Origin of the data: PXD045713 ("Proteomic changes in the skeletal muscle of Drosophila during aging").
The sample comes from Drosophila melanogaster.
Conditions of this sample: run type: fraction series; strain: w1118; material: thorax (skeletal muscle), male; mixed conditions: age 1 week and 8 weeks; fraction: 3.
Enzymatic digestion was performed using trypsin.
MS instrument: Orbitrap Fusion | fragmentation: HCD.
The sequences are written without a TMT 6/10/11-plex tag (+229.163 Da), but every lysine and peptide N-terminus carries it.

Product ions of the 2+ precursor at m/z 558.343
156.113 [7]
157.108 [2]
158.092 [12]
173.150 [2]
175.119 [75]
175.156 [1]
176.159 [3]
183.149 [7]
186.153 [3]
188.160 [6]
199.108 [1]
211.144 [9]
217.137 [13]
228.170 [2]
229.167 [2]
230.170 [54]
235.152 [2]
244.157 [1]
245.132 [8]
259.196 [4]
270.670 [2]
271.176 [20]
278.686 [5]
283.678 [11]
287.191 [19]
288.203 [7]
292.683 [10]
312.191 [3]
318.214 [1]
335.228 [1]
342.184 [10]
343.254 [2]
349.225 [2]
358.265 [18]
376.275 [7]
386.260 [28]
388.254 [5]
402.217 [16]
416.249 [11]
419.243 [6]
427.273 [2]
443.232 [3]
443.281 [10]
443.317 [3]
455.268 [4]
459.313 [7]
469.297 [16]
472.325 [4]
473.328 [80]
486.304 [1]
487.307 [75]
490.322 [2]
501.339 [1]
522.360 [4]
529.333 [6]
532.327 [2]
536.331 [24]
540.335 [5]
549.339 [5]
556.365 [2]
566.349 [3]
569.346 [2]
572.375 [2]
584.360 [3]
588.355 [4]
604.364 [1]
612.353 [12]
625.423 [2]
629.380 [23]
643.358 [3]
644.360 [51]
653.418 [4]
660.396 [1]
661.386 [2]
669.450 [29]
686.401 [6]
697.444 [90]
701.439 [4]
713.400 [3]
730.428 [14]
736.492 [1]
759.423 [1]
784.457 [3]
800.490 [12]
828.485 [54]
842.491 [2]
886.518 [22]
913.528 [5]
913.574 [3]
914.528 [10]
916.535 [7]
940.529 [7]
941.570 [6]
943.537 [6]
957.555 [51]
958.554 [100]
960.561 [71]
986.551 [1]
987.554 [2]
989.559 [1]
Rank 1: GVTPIMLR (secure, 99%)
Mods: only the fixed ones
Calculated mass: 1114.6735 Da
Intensity explained: 53%
Bond coverage: 7 of 7
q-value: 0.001
Protein: Congested-like trachea protein (colt, Q9VQG4)
Location: 273-280
Stretches of unproven order: none
Peak labels: y1-H2O 157.108 | y1-NH3 158.092 | y1 175.119 | internal PI-CO 183.149 | internal TP 199.108 | internal PI 211.144 | internal IM-CO 217.137 | intact tag 230.170 | internal IM 245.132 | a1 259.196 | y2-NH3 271.176 | b1 287.191 | y2 288.203 | internal TPI 312.191 | internal PIM 342.184 | a2 358.265 | b2 386.260 | y3-NH3 402.217 | y3 419.243 | internal TPIM 443.232 | internal PIML 455.268 | a3 459.313 | b3-H2O 469.297 | b3 487.307 | y4 532.327 | prec-H2O++ 549.339 | a4 556.365 | b4-H2O 566.349 | b4 584.360 | y5-NH3 612.353 | y5 629.380 | a5 669.450 | b5 697.444 | y6-NH3 713.400 | y6 730.428 | a6 800.490 | b6 828.485 | a7 913.574 | b7 941.570